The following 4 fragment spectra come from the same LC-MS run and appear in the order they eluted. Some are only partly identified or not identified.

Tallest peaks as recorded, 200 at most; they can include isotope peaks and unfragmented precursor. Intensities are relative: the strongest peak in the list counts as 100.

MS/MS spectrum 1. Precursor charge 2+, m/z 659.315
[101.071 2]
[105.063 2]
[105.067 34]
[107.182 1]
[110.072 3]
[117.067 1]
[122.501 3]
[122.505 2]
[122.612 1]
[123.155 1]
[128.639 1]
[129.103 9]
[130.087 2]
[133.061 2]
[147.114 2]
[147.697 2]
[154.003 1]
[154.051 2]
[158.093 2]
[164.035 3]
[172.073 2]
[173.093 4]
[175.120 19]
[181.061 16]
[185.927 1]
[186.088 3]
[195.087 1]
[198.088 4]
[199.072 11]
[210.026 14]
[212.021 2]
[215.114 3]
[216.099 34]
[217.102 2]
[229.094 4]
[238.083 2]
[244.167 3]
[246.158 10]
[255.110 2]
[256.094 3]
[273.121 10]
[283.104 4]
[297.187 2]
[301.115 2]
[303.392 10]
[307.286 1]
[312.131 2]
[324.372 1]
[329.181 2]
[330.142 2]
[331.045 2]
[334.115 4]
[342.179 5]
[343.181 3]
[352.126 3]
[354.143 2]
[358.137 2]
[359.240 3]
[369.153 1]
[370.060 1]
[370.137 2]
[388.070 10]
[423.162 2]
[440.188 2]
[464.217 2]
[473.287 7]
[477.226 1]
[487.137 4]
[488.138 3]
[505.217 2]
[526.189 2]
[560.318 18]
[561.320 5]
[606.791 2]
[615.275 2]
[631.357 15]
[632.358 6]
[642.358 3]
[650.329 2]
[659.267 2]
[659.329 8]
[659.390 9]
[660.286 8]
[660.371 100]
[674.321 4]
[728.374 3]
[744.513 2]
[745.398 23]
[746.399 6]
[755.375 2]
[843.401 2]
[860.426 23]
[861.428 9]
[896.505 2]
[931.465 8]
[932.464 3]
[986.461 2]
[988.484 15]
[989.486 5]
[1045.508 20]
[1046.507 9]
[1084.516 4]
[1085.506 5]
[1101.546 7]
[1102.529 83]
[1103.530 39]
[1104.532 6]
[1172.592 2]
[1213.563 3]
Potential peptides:
1) SQGGGAN[Deamidated]NASNLAR - confident
PTMs: deamidation on N7; Intensity explained: 56%; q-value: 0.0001
Fragment annotation: 175.12 y1, 246.16 y2, 359.24 y3, 473.29 y4, 560.32 y5, 631.36 y6, 745.40 y7, 860.43 y8, 931.47 y9, 988.48 y10, 1045.51 y11, 1102.53 y12, 216.10 b2, 273.12 b3, 330.14 b4, 158.09 y1-NH3, 728.37 y7-NH3, 843.40 y8-NH3, 1084.52 y12-H2O, 1085.51 y12-NH3, 1213.56 y13-NH3, 606.79 y13-H2O^2, 198.09 b2-H2O, 199.07 b2-NH3, 255.11 b3-H2O, 256.09 b3-NH3, 312.13 b4-H2O, 369.15 b5-H2O, 370.14 b5-NH3, 440.19 b6-H2O, 172.07 internal GGG, 186.09 internal QG, 301.12 internal AN[Deamidated]N, 358.14 internal GAN[Deamidated]N, 101.07 immonium Q, 217.10 b2 iso1, 561.32 y5 iso1, 632.36 y6 iso1, 746.40 y7 iso1, 861.43 y8 iso1, 932.46 y9 iso1, 989.49 y10 iso1, 1046.51 y11 iso1, 1103.53 y12 iso1, 1104.53 y12 iso2

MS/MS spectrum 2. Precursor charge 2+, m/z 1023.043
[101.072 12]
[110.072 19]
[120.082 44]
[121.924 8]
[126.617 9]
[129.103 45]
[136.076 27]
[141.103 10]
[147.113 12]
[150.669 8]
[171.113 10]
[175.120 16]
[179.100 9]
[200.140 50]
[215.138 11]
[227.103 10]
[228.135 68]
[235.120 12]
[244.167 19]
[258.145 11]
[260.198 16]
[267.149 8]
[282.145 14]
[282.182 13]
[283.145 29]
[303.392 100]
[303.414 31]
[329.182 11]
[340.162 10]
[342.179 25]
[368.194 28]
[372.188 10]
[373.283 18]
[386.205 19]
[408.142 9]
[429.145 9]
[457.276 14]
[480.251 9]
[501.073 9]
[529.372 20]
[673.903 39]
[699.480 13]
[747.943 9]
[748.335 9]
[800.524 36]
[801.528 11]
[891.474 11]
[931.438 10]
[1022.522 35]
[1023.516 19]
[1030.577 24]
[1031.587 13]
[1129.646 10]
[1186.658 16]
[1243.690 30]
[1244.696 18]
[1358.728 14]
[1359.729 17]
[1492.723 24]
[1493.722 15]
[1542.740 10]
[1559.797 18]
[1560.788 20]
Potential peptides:
1) NITGVSNN[Deamidated]GGVDDTGLGVLIK with an M+1 precursor - fairly confident
PTMs: deamidation on N8; Intensity explained: 42%
Fragment annotation: 147.11 y1, 260.20 y2, 373.28 y3, 529.37 y5, 699.48 y7, 800.52 y8, 1030.58 y10, 1129.65 y11, 1243.69 y13, 1358.73 y14, 1559.80 y16, 228.14 b2, 329.18 b3, 386.21 b4, 129.10 y1-H2O, 368.19 b4-H2O, 200.14 a2, 258.15 internal TGV, 801.53 y8 iso1, 1031.59 y10 iso1, 1244.70 y13 iso1, 1359.73 y14 iso1, 1560.79 y16 iso1

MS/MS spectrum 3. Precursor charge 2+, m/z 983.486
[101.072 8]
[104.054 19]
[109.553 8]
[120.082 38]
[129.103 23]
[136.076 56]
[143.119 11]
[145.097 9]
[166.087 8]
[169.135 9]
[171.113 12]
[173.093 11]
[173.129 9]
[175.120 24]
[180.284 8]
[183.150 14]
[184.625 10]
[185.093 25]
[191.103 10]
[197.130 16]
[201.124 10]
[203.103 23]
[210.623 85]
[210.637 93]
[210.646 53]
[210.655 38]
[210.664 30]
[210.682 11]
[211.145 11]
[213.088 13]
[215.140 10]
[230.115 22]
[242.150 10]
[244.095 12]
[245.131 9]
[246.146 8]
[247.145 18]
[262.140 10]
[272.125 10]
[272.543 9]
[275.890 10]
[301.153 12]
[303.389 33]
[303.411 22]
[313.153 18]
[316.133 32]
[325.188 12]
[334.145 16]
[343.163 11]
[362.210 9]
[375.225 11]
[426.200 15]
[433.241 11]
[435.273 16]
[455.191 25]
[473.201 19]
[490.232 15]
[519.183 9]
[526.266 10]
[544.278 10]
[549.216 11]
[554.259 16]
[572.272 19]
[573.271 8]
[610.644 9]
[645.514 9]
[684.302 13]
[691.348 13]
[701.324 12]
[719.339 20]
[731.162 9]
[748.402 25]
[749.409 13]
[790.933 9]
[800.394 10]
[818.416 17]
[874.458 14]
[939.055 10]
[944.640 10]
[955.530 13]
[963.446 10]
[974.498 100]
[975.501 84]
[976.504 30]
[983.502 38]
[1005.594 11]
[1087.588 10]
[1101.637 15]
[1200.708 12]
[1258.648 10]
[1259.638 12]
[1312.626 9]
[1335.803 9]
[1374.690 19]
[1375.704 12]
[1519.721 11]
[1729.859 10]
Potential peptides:
1) TTMLGSN[Deamidated]GNIPEPTDLFR with an M+2 precursor - leaning
2) TTMLGSNGN[Deamidated]IPEPTDLFR with an M+2 precursor - doubtful
3) TTMLGSNGNIPEPTDLFR with an M+3 precursor - doubtful
The 1 Da shift has two readings: isotope or deamidation.
Fragment annotation for the leading candidate: 175.12 y1, 435.27 y3, 748.40 y6, 974.50 y8, 1087.59 y9, 1258.65 y11, 203.10 b2, 334.15 b3, 185.09 b2-H2O, 316.13 b3-H2O, 325.19 internal NIP, 104.05 immonium M, 120.08 immonium F, 749.41 y6 iso1, 975.50 y8 iso1, 976.50 y8 iso2

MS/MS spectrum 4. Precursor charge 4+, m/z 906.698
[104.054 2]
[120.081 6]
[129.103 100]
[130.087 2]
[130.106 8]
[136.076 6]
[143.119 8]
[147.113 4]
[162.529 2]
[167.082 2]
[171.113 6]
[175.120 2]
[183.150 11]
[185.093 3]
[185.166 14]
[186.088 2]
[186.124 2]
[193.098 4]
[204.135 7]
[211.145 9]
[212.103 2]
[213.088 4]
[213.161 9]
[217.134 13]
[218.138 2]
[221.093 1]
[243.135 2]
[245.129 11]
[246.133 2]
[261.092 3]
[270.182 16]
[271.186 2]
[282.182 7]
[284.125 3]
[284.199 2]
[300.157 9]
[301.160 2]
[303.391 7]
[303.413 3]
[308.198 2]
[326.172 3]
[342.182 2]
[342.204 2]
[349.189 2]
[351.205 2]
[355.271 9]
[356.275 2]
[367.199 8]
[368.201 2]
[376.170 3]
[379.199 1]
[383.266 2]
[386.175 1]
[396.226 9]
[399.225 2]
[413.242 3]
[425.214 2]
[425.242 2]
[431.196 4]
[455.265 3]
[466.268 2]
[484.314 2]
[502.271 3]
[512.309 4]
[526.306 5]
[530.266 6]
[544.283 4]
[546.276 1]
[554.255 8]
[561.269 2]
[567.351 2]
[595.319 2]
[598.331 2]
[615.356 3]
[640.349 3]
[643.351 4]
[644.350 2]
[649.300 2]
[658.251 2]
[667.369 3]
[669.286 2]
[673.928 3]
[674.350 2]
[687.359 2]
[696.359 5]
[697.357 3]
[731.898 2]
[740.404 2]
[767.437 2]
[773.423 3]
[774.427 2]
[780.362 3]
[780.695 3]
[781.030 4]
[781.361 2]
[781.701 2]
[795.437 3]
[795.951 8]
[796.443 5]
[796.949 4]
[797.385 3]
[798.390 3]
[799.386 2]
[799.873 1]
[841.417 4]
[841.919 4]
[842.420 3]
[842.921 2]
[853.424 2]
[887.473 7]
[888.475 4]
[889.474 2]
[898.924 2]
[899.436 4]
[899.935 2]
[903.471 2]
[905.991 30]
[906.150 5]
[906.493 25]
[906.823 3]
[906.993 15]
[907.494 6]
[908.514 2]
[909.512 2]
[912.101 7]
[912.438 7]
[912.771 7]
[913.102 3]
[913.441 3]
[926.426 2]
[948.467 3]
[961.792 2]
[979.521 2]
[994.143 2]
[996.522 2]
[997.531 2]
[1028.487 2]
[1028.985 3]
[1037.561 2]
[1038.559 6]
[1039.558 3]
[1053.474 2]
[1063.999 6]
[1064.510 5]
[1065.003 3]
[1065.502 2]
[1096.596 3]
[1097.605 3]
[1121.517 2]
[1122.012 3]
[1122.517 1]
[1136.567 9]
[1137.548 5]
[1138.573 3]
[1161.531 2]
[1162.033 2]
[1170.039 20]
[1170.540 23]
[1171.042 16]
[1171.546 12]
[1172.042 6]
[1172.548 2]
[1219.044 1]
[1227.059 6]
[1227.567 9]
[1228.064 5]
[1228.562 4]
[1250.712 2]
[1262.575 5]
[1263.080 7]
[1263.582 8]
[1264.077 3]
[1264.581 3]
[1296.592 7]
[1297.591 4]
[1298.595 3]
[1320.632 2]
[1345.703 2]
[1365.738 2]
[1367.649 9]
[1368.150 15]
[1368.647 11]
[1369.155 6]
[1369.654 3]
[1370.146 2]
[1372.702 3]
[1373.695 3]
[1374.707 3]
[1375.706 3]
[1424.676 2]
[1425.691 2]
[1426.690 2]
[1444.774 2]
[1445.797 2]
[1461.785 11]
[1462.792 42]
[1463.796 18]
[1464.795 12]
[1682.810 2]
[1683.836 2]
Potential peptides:
1) VLGIEMPFPLANPDAC[Carbamidomethyl]VDSGLKC[Carbamidomethyl]PLEKDESYR with an M+3 precursor - confident
PTMs: carbamidomethylation on C16 and carbamidomethylation on C23; Intensity explained: 43%; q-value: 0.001
Fragment annotation: 175.12 y1, 425.21 y3, 554.26 y4, 669.29 y5, 797.39 y6, 926.43 y7, 1136.57 y9, 1296.59 y10, 1424.68 y11, 841.42 y14^2, 898.92 y15^2, 948.47 y16^2, 1028.49 y17^2, 1064.00 y18^2, 1121.52 y19^2, 1170.04 y20^2, 780.36 y20^3, 1227.06 y21^2, 1262.58 y22^2, 1367.65 y24^2, 912.10 y24^3, 213.16 b2, 270.18 b3, 383.27 b4, 512.31 b5, 643.35 b6, 740.40 b7, 887.47 b8, 1161.53 y20-NH3^2, 185.17 a2, 355.27 a4, 484.31 a5, 615.36 a6, 282.18 internal PLA, 284.13 internal PDA, 284.20 internal LGI, 300.16 internal GIE, 342.18 internal PFP, 376.17 internal MPF, 396.23 internal PLAN, 413.24 internal LGIE, 431.20 internal GIEM, 455.27 internal PFPL, 526.31 internal PFPLA, 640.35 internal PFPLAN, 658.25 internal PDAC[Carbamidomethyl]VD, 104.05 immonium M, 120.08 immonium F, 136.08 immonium Y, 271.19 b3 iso1, 301.16 internal GIE iso1, 356.28 a4 iso1, 644.35 b6 iso1, 780.70 y20^3 iso1, 781.03 y20^3 iso2, 781.36 y20^3 iso3, 798.39 y6 iso1, 841.92 y14^2 iso1, 842.42 y14^2 iso2, 842.92 y14^2 iso3, 888.48 b8 iso1, 889.47 b8 iso2, 912.44 y24^3 iso1, 912.77 y24^3 iso2, 913.10 y24^3 iso3, 1028.99 y17^2 iso1, 1064.51 y18^2 iso1, 1065.00 y18^2 iso2, 1065.50 y18^2 iso3, 1122.01 y19^2 iso1, 1122.52 y19^2 iso2, 1162.03 y20-NH3^2 iso1, 1170.54 y20^2 iso1, 1171.04 y20^2 iso2, 1171.55 y20^2 iso3, 1227.57 y21^2 iso1, 1228.06 y21^2 iso2, 1228.56 y21^2 iso3, 1263.08 y22^2 iso1, 1263.58 y22^2 iso2, 1264.08 y22^2 iso3, 1297.59 y10 iso1, 1298.60 y10 iso2, 1368.15 y24^2 iso1, 1368.65 y24^2 iso2, 1369.16 y24^2 iso3, 1425.69 y11 iso1, 1426.69 y11 iso2

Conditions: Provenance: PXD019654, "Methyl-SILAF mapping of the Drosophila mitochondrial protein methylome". The analysed material came from Drosophila melanogaster. The study maps mitochondrial protein methylation in Drosophila larvae using stable isotope labelling of amino acids in flies (methyl-SILAF) on holidic food. These runs appear to test whether folate species contribute methyl groups to proteins: larvae were fed heavy-labelled serine and total lysates were compared with a background run. Digestion: trypsin. The fragments were produced by HCD.